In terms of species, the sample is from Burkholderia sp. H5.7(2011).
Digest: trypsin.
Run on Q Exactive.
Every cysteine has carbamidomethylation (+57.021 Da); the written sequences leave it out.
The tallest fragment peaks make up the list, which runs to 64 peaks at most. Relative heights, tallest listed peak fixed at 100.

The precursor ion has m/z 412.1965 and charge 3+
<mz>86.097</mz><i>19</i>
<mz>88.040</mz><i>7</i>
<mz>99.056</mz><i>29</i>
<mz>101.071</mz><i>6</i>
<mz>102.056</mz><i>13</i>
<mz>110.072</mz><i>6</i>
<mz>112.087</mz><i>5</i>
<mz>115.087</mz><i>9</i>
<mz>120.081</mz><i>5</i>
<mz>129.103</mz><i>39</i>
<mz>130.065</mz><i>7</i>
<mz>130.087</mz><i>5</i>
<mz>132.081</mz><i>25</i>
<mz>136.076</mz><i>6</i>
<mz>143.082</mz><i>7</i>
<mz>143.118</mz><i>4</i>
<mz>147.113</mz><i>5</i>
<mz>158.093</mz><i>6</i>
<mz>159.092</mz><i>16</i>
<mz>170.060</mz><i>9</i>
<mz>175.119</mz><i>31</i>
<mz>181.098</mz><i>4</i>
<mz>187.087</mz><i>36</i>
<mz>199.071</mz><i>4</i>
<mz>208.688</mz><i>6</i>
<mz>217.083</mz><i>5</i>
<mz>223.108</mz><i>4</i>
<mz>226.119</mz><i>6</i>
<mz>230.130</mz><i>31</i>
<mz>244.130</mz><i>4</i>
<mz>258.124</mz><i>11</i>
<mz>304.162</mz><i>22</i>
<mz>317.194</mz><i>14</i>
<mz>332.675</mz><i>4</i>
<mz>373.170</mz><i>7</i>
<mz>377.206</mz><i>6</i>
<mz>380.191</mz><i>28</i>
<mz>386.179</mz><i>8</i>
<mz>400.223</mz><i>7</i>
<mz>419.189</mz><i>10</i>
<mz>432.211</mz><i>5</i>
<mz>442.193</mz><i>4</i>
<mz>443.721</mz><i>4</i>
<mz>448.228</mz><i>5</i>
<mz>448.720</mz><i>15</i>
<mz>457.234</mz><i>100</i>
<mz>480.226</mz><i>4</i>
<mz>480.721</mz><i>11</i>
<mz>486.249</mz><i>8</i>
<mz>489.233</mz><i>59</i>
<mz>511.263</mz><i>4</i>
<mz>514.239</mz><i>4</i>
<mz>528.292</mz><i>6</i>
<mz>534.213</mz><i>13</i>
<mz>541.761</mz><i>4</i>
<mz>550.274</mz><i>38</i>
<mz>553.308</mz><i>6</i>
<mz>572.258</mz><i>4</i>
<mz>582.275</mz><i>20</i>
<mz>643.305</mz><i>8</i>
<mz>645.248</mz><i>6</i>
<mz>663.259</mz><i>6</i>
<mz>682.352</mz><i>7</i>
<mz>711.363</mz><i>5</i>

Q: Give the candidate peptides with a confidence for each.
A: {"AWNRDQM(+15.99)AAR": "confident"}

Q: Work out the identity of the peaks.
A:
175.119 y1
317.194 y3
432.211 y7++
489.233 y8++
582.275 y9++
258.124 b2
386.179 b6++
158.093 y1-NH3
528.292 y5-CH4SO
457.234 y8-CH4SO++
480.226 y8-H2O++
480.721 y8-NH3++
550.274 y9-CH4SO++
230.130 a2
514.239 internal NRDQ
572.258 internal WNRD
88.040 imm. D
101.071 imm. Q
112.087 imm. R-NH3
159.092 imm. W
Probable second peptide in the scan: DKEISEDDER, charge 3, m/z 412.52; its peaks: b2 244.130, y2 304.162, b3 373.170, y3 419.189, y4 534.213, y5 663.259